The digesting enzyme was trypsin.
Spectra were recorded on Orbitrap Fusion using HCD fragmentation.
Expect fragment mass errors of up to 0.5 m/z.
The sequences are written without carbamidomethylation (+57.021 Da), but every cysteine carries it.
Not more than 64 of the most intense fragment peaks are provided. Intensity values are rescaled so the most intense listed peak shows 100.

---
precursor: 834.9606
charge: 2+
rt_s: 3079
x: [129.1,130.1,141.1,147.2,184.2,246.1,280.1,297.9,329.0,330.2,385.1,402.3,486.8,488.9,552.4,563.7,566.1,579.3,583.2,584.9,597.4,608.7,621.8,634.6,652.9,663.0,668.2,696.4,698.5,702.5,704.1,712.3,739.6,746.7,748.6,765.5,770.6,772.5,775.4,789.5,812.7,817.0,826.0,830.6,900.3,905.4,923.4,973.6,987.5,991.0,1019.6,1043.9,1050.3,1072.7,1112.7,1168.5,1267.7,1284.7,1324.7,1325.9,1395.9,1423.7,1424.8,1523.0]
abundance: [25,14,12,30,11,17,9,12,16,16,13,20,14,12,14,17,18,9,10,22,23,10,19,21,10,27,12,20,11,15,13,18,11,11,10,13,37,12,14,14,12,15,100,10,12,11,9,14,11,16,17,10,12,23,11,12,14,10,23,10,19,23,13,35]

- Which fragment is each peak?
  147.2  y1
246.1  y2
402.3  y4
775.4  y7
987.5  y9
583.2  b5
1168.5  b10
584.9  b10^2
1267.7  b11
1324.7  b12
663.0  b12^2
1423.7  b13
1523.0  b14
129.1  y1-18
826.0  precursor-18^2
1325.9  b12 13C
1424.8  b13 13C

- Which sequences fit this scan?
  DVRPDVVLNCVGVVK (near certain)

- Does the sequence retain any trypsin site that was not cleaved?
  None were missed.

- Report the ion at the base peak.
  m/z 826.0 = precursor-18^2; the whole peptide after loss of water.

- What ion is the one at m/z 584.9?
  For m/z 584.9, the assignment is b10^2: the first 10 residues (DVRPDVVLNC), charge 2+.